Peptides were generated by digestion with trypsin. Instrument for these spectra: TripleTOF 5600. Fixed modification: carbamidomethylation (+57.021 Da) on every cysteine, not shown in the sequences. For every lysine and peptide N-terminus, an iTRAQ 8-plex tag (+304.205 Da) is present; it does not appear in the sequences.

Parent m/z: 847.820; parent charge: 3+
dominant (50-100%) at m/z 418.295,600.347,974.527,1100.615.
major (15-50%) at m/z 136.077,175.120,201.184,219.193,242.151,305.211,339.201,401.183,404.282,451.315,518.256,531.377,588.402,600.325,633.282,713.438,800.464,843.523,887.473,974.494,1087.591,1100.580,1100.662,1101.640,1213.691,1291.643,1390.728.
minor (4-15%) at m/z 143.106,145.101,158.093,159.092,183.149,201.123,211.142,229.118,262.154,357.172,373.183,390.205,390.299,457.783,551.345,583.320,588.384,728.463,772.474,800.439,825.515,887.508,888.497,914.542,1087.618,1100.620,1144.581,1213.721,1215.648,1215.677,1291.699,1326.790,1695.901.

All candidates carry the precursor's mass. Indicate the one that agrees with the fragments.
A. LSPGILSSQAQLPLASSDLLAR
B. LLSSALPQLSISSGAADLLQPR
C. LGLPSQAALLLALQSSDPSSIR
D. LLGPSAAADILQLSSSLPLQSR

D

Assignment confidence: 0.99
Assignments: 175.120 [y1], 262.154 [y2], 390.205 [y3], 600.347 [y5], 713.438 [y6], 800.464 [y7], 887.508 [y8], 974.527 [y9], 1087.618 [y10], 1215.677 [y11], 418.295 [b1], 531.377 [b2], 588.402 [b3], 772.474 [b5], 843.523 [b6], 1100.620 [b9], 1213.721 [b10], 1326.790 [b11], 158.093 [y1-NH3], 373.183 [y3-NH3], 583.320 [y5-NH3], 825.515 [b6-H2O], 390.299 [a1], 183.149 [int. LP-CO], 201.123 [int. LS], 211.142 [int. LP], 229.118 [int. DI], 242.151 [int. LQ], 339.201 [int. PLQ], 305.211 [intact tag]